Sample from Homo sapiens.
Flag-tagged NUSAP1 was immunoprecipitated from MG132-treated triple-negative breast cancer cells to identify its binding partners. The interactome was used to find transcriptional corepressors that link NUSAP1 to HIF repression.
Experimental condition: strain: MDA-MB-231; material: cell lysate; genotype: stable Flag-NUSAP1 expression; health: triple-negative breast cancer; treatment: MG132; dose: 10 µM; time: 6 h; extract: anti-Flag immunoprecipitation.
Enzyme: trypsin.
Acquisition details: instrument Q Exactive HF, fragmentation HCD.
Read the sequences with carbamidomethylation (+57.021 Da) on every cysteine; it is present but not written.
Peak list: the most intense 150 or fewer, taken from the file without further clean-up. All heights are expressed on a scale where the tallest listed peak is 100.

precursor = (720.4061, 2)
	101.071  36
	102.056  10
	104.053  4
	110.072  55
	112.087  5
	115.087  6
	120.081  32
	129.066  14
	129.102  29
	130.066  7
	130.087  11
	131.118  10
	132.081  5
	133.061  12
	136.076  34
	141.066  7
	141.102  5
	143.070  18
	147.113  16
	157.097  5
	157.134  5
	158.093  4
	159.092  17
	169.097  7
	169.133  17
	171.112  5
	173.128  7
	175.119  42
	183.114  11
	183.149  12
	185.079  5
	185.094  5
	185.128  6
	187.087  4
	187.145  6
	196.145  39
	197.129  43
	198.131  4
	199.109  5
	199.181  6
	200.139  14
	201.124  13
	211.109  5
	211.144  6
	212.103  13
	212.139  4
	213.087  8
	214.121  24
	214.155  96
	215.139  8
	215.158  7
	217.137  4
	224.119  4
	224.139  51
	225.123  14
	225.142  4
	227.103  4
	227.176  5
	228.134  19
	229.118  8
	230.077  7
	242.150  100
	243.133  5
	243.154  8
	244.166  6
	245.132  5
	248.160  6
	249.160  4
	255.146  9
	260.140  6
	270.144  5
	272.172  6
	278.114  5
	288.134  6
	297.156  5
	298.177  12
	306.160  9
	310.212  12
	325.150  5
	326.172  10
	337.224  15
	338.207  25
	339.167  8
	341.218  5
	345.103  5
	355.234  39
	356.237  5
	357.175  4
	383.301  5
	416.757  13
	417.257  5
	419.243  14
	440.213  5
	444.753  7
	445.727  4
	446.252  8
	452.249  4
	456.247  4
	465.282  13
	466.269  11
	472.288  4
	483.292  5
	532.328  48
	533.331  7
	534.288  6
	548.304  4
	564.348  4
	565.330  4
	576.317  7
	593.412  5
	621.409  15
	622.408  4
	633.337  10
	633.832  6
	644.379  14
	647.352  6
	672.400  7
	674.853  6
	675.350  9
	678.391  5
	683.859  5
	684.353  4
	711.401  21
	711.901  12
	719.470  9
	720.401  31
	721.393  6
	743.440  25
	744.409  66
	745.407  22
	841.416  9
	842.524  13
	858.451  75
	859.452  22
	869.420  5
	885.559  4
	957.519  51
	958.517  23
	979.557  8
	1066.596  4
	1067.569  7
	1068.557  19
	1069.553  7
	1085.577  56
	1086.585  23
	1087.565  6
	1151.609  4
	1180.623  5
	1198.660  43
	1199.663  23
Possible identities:
1. IQLQDAGRIAAQR (90%)
PTMs: none | Explained intensity: 37% | Backbone bonds with an ion: 5 of 12 | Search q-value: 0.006 | Neutral mass: 1438.798 Da | Order not fixed by the main ion series: I1-Q2, D5-A10, A11-Q12
Fragment ions: {"175.119": "y1", "957.519": "y9", "1085.577": "y10", "1198.660": "y11", "242.150": "b2", "355.234": "b3", "483.292": "b4", "1066.596": "b10", "158.093": "y1-NH3", "1067.569": "y10-H2O", "1068.557": "y10-NH3", "534.288": "y10-H2O++", "224.139": "b2-H2O", "225.123": "b2-NH3", "337.224": "b3-H2O", "338.207": "b3-NH3", "465.282": "b4-H2O", "466.269": "b4-NH3", "214.155": "a2", "711.401": "parent-H2O++", "357.175": "int. LQD", "101.071": "imm(Q)", "112.087": "imm(R-NH3)", "215.158": "a2 M+1", "225.142": "b2-H2O M+1", "243.154": "b2 M+1", "356.237": "b3 M+1", "711.901": "parent-H2O++ M+1", "958.517": "y9 M+1", "1069.553": "y10-NH3 M+1", "1086.585": "y10 M+1", "1199.663": "y11 M+1"}